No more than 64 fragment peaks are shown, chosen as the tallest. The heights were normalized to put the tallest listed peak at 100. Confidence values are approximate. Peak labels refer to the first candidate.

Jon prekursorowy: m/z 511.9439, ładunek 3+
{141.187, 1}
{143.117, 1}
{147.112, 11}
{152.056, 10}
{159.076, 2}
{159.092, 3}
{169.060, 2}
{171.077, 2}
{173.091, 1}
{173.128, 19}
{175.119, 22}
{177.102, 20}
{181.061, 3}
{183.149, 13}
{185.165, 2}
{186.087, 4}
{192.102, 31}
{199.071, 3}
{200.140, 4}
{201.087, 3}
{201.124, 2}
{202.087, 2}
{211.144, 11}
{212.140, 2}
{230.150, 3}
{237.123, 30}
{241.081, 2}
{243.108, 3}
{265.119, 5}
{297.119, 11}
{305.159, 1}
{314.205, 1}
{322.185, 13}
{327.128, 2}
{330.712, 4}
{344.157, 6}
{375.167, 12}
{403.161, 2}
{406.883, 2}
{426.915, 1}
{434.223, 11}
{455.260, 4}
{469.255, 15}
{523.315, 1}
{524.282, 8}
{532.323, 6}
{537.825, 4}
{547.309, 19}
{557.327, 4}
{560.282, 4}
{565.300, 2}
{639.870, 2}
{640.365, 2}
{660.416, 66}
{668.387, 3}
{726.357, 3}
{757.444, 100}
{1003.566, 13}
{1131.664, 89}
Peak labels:
  1131.664 y10
  660.416 y5
  375.167 a4
  147.112 y1
  344.157 int GGQT
  330.712 y5^2
  537.825 y9^2
  557.327 y10-H2O^2
  455.260 int QTKP
  199.071 b2
  668.387 y12^2
  181.061 b2-H2O
  243.108 int GGQ
  171.077 a2
  639.870 y11^2
  403.161 b4
  426.915 y11^3
Top candidate: [Gln->pyro-Glu]-QSGFGGQTKPIFRK
Confidence: fairly high
Molecular formula: C70H108N20O19
Calculated mass: 1532.8100 Da
Cleavages seen: 6 of 13
Order not fixed by the main ion series: Q1-S2, G6-K9, P10-R13

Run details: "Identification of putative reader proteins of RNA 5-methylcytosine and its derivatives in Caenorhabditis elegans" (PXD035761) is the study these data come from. This one is from Caenorhabditis elegans. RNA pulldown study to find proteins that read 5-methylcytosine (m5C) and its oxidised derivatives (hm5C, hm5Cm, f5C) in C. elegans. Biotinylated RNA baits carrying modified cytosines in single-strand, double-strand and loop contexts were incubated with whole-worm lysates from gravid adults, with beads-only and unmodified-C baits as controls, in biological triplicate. Sample conditions: material: whole worm lysate, RNA bait pulldown; time: gravid adult; medium: NGM plates with E. coli HB101. Proteins were proteolysed with trypsin. Acquisition instrument: Q Exactive. The peak lists were processed by MaxQuant, which moves fragments of known charge to their 1+ m/z.